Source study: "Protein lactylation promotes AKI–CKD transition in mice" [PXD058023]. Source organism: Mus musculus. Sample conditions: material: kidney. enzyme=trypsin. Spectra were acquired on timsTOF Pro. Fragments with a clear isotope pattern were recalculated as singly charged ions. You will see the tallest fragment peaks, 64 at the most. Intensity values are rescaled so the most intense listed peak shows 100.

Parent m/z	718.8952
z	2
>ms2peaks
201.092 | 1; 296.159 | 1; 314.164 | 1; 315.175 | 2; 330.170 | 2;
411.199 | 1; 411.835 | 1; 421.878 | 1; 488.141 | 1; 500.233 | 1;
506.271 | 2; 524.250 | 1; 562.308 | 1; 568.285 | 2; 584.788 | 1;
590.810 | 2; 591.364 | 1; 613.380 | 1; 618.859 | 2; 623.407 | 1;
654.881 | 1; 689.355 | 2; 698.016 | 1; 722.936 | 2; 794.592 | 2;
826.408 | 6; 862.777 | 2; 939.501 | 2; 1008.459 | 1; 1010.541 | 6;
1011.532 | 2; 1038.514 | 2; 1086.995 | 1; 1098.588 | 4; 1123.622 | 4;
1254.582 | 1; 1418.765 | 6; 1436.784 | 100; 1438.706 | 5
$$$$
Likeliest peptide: EAILAIHK(+58.01)EAQR - less likely, 35%
Observed mass: 1435.776 Da
Fragment ions:
296.159  b3-H2O
562.308  y9(2+)
618.859  y10(2+)
689.355  y5
826.408  y6
939.501  y7
1010.541  y8
1123.622  y9
1436.784  parent